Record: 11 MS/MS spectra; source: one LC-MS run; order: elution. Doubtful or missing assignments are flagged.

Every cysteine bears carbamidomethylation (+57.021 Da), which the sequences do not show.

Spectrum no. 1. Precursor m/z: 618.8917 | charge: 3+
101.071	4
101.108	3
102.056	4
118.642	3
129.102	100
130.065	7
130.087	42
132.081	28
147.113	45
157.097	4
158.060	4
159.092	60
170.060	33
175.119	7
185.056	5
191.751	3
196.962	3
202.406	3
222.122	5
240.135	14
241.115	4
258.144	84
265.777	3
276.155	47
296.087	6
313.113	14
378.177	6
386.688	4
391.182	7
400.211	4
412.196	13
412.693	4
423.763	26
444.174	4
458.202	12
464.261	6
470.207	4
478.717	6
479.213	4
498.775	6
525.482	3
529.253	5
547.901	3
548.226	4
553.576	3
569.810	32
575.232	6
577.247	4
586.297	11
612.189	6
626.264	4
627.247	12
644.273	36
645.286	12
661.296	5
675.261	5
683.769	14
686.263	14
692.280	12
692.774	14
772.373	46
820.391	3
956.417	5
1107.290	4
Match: WGREDKS(ph)DQS(ph)DDEK
Estimated probability: 99%
Lower-ranked matches: none found
Ions assigned: 147.113 is y1 | 276.155 is y2 | 391.182 is y3 | 400.211 is b3 | 529.253 is b4 | 644.273 is b5 | 772.373 is b6 | 386.688 is b6++ | 129.102 is y1-H2O | 130.087 is y1-NH3 | 258.144 is y2-H2O | 575.232 is y5-H3PO4 | 626.264 is b5-H2O | 627.247 is b5-NH3 | 378.177 is b6-NH3++ | 956.417 is b8-H3PO4 | 478.717 is b8-H3PO4++ | 458.202 is GRED internal | 101.071 is imm. Q | 101.108 is imm. K | 102.056 is imm. E | 159.092 is imm. W

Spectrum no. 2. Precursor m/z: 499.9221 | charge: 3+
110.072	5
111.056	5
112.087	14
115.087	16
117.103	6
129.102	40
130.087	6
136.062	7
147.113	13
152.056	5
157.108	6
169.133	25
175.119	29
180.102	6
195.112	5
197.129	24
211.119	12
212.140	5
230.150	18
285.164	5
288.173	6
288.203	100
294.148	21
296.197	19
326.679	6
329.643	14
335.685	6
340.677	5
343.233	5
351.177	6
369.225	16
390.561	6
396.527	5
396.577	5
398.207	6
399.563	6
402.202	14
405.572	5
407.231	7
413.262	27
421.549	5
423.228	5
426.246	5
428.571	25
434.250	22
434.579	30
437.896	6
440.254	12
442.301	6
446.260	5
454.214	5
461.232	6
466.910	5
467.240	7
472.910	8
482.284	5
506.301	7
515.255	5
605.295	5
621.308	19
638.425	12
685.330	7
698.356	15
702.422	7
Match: ARGKSS(ph)EPVVIM(ox)K
Estimated probability: 50%
Lower-ranked matches: ARGKS(ph)SEPVVIM(ox)K, probability 45%
The site of the modification is ambiguous.
Ions assigned for the leading candidate: 147.113 is y1 | 294.148 is y2 | 407.231 is y3 | 506.301 is y4 | 702.422 is y6 | 285.164 is b3 | 413.262 is b4 | 129.102 is y1-H2O | 130.087 is y1-NH3 | 230.150 is y2-CH4SO | 343.233 is y3-CH4SO | 442.301 is y4-CH4SO | 638.425 is y6-CH4SO | 211.119 is b2-NH3 | 482.284 is b5-H2O | 698.356 is b7-H3PO4 | 398.207 is b8-H3PO4++ | 112.087 is imm. R-NH3

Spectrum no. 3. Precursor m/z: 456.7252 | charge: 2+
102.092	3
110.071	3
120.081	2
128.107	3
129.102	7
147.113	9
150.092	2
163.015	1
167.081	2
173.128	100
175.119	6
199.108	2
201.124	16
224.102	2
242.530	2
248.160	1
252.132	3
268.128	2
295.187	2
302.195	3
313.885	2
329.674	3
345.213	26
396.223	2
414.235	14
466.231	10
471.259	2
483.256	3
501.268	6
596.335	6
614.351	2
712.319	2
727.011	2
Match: SLLSS(ph)PTK
Estimated probability: 95%
Lower-ranked matches: none found
Ions assigned: 147.113 is y1 | 248.160 is y2 | 345.213 is y3 | 712.319 is y6 | 201.124 is b2 | 129.102 is y1-H2O | 414.235 is y4-H3PO4 | 501.268 is y5-H3PO4 | 614.351 is y6-H3PO4 | 173.128 is a2 | 199.108 is PT internal

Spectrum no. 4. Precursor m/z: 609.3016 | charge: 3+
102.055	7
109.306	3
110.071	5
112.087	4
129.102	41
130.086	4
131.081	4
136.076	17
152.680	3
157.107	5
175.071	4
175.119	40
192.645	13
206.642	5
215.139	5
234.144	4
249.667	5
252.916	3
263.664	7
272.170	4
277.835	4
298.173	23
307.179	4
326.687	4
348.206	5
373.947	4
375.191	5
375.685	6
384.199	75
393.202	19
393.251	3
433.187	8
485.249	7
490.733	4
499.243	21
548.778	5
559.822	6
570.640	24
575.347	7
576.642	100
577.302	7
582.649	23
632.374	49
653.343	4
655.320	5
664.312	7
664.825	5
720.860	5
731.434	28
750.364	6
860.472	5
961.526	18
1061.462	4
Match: RRVNS(ph)GDTEVGSSLLR
Estimated probability: 98%
Lower-ranked matches: none found
Ions assigned: 175.119 is y1 | 575.347 is y5 | 632.374 is y6 | 731.434 is y7 | 860.472 is y8 | 961.526 is y9 | 157.107 is b2++ | 206.642 is b3++ | 263.664 is b4++ | 433.187 is b7++ | 298.173 is b5-H3PO4++ | 326.687 is b6-H3PO4++ | 384.199 is b7-H3PO4++ | 499.243 is b9-H3PO4++ | 548.778 is b10-H3PO4++ | 664.312 is b13-H3PO4++ | 720.860 is b14-H3PO4++ | 576.642 is precursor-H3PO4+++ | 175.071 is SS internal | 102.055 is imm. E | 112.087 is imm. R-NH3

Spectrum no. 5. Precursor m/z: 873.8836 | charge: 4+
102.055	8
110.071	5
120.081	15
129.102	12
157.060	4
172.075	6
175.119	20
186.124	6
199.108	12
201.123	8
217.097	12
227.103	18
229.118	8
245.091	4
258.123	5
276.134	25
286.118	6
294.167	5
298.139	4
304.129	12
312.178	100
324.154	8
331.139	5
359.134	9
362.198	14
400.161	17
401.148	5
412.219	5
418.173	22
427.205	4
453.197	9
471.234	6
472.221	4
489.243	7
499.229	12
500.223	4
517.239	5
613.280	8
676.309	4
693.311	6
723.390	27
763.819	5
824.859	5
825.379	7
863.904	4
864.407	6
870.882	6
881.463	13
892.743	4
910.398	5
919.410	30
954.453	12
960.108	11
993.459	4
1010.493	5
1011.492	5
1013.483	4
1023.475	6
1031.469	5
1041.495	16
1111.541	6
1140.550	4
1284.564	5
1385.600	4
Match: SS(ph)FNVSDVARPEAAGSPPEEGGCTEGTPAKDHR
Estimated probability: 55%
Lower-ranked matches: S(ph)SFNVSDVARPEAAGSPPEEGGCTEGTPAKDHR, probability 25%; SSFNVSDVARPEAAGS(ph)PPEEGGCTEGTPAKDHR, probability 5%
The site of the modification is ambiguous.
Ions assigned for the leading candidate: 175.119 is y1 | 312.178 is y2 | 427.205 is y3 | 723.390 is y6 | 362.198 is y6++ | 881.463 is y8 | 1010.493 is y9 | 1111.541 is y10 | 1385.600 is y13 | 693.311 is y13++ | 870.882 is y16++ | 919.410 is y17++ | 613.280 is y17+++ | 892.743 is y26+++ | 960.108 is y28+++ | 294.167 is y2-H2O | 993.459 is y9-NH3 | 910.398 is y17-H2O++ | 157.060 is b2-H3PO4 | 304.129 is b3-H3PO4 | 418.173 is b4-H3PO4 | 517.239 is b5-H3PO4 | 199.108 is TP internal | 227.103 is PE internal | 298.139 is PEA internal | 324.154 is PPE internal | 412.219 is PAKD internal | 453.197 is PPEE internal | 102.055 is imm. E | 110.071 is imm. H | 120.081 is imm. F | 1011.492 is y9 13C

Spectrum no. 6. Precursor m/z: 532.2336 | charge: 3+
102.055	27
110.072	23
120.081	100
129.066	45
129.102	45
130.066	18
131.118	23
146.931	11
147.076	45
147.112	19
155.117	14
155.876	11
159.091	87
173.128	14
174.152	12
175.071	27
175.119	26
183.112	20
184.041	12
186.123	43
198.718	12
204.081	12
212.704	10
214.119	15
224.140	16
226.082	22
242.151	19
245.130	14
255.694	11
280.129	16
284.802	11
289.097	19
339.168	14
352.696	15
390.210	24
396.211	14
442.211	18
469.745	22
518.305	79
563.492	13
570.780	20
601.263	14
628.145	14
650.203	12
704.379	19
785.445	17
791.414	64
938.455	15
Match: SSS(ph)LSDFSWSQRK
Estimated probability: 80%
Lower-ranked matches: S(ph)SSLSDFSWSQRK, probability 5%; SS(ph)SLSDFSWSQRK, probability 5%; SSSLS(ph)DFSWSQRK, probability 5%
The site of the modification is ambiguous.
Ions assigned for the leading candidate: 147.112 is y1 | 518.305 is y4 | 704.379 is y5 | 352.696 is y5++ | 791.414 is y6 | 396.211 is y6++ | 469.745 is y7++ | 570.780 is y9++ | 175.071 is b2 | 129.102 is y1-H2O | 147.076 is a2 | 120.081 is imm. F | 159.091 is imm. W

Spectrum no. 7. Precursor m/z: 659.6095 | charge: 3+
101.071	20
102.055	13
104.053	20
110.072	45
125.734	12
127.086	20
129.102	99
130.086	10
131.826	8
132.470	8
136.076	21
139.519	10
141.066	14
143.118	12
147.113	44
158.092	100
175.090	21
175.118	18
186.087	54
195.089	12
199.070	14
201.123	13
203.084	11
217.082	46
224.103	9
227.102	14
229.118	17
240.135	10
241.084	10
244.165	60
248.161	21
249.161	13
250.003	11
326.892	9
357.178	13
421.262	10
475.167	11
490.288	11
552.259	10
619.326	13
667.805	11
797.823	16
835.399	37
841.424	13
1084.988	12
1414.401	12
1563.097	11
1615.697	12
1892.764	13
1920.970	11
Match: NATDLQNS(ph)SMSEEELTK
Estimated probability: 40%
Lower-ranked matches: NATDLQNSS(ph)MSEEELTK, probability 35%; NAT(ph)DLQNSSMSEEELTK, probability 10%
The site of the modification is ambiguous.
Ions assigned for the leading candidate: 147.113 is y1 | 248.161 is y2 | 490.288 is y4 | 619.326 is y5 | 835.399 is y7 | 186.087 is b2 | 129.102 is y1-H2O | 130.086 is y1-NH3 | 158.092 is a2 | 357.178 is DLQ internal | 475.167 is SEEE internal | 101.071 is imm. Q | 102.055 is imm. E | 104.053 is imm. M

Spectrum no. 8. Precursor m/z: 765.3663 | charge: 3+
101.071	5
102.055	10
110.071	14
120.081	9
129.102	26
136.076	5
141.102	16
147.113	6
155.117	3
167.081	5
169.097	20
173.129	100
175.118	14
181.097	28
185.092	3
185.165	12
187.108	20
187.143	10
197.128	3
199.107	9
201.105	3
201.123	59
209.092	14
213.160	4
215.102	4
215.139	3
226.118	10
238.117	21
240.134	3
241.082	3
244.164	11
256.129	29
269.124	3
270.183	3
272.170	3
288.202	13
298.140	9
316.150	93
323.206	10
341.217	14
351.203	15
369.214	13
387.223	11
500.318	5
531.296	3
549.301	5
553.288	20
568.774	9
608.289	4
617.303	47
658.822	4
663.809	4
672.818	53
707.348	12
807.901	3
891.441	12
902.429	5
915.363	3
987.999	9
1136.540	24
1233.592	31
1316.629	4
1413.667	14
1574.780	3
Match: TVDVPASLPT(ph)PPHNNQEELR
Estimated probability: 99%
Lower-ranked matches: none found
Ions assigned: 175.118 is y1 | 288.202 is y2 | 902.429 is y7 | 1136.540 is y9 | 568.774 is y9++ | 1233.592 is y10 | 617.303 is y10++ | 201.123 is b2 | 316.150 is b3 | 1316.629 is y11-H3PO4 | 658.822 is y11-H3PO4++ | 707.348 is y12-H3PO4++ | 891.441 is y16-H3PO4++ | 298.140 is b3-H2O | 173.129 is a2 | 141.102 is PA-CO internal | 169.097 is PA internal | 187.108 is VD-CO internal | 197.128 is VP internal | 215.102 is VD internal | 238.117 is PAS-H2O internal | 256.129 is PAS internal | 369.214 is PASL internal | 101.071 is imm. Q | 102.055 is imm. E | 110.071 is imm. H

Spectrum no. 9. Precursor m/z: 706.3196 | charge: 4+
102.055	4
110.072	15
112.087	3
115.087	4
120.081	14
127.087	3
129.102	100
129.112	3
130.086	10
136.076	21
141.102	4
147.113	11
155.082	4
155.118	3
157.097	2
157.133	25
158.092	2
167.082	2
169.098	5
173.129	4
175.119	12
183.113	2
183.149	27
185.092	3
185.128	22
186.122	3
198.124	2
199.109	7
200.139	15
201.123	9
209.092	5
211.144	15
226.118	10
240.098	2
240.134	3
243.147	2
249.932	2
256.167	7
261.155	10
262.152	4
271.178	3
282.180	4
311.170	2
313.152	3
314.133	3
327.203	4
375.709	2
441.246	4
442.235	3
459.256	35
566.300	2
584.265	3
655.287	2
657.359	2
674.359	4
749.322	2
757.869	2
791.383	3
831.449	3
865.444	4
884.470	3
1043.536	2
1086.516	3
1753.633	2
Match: LAAAKS(ph)LDFFRS(ph)M(ox)DDIDYKPTNK
Estimated probability: 90%
Lower-ranked matches: none found
Ions assigned: 147.113 is y1 | 261.155 is y2 | 459.256 is y4 | 375.709 is y6++ | 865.444 is y7 | 185.128 is b2 | 256.167 is b3 | 327.203 is b4 | 129.102 is y1-H2O | 130.086 is y1-NH3 | 243.147 is y2-H2O | 441.246 is y4-H2O | 442.235 is y4-NH3 | 157.133 is a2 | 271.178 is AAK internal | 313.152 is PTN internal | 112.087 is imm. R-NH3 | 120.081 is imm. F | 136.076 is imm. Y

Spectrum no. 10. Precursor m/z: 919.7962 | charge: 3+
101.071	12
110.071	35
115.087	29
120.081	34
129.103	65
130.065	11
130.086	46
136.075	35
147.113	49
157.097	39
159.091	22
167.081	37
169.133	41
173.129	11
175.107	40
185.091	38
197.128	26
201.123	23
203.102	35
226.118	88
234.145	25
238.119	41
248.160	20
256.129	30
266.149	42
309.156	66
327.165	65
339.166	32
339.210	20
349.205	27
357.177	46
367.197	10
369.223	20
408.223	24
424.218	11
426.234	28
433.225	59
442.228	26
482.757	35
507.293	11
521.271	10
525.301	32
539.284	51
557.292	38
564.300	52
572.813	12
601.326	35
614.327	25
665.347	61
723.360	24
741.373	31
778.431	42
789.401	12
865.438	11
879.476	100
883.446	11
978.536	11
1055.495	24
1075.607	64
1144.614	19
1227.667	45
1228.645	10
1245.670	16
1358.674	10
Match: TTPSATSLPQTVVMTS(ph)PVTLTSQTTK
Estimated probability: 85%
Lower-ranked matches: none found
Ions assigned: 147.113 is y1 | 248.160 is y2 | 349.205 is y3 | 175.107 is y3++ | 564.300 is y5 | 665.347 is y6 | 778.431 is y7 | 879.476 is y8 | 978.536 is y9 | 1075.607 is y10 | 203.102 is b2 | 129.103 is y1-H2O | 130.086 is y1-NH3 | 1144.614 is y11-H3PO4 | 572.813 is y11-H3PO4++ | 1245.670 is y12-H3PO4 | 185.091 is b2-H2O | 741.373 is b8-H2O | 238.119 is PSA-H2O internal | 256.129 is PSA internal | 309.156 is PQT-H2O internal | 327.165 is PQT internal | 357.177 is TPSA internal | 426.234 is SLPQ internal | 525.301 is PQTVV internal | 557.292 is PSATSL internal | 101.071 is imm. Q

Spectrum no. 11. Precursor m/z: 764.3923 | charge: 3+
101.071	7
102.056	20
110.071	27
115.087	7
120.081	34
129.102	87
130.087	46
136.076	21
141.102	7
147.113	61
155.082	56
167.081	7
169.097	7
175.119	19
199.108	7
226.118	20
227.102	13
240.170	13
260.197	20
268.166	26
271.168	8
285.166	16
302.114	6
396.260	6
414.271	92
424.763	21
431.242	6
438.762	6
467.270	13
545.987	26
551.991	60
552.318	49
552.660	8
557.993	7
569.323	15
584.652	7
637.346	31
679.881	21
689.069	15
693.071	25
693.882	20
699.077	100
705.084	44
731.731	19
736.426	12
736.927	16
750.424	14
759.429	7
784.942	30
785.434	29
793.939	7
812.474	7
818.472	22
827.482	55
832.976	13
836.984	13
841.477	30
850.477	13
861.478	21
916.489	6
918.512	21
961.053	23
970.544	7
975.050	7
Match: RRQQPPLGPSSS(ph)LLS(ph)LPGLK
Estimated probability: 35%
Lower-ranked matches: RRQQPPLGPSS(ph)SLLS(ph)LPGLK, probability 30%; RRQQPPLGPS(ph)SSLLS(ph)LPGLK, probability 20%
The site of the modification is ambiguous.
Ions assigned for the leading candidate: 147.113 is y1 | 260.197 is y2 | 414.271 is y4 | 569.323 is b4 | 285.166 is b4++ | 438.762 is b7++ | 467.270 is b8++ | 129.102 is y1-H2O | 130.087 is y1-NH3 | 396.260 is y4-H2O | 637.346 is b12-H3PO4++ | 693.882 is b13-H3PO4++ | 750.424 is b14-H3PO4++ | 731.731 is precursor-H3PO4+++ | 268.166 is PLG internal | 101.071 is imm. Q

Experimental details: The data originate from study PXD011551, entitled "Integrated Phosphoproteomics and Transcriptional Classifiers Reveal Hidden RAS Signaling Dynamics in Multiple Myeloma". This sample is of Homo sapiens origin. Phosphoproteomics of human multiple myeloma cell lines to study RAS-related signaling. Here two lines, MM.1S and AMO-1, are profiled in three biological replicates each, label-free. The sample: health: multiple myeloma; strain: MM.1S; extract: phosphopeptide enrichment (Fe3+-IMAC). Peptides were produced with trypsin as the protease. MS2 spectra: HCD, acquired on Q Exactive Plus.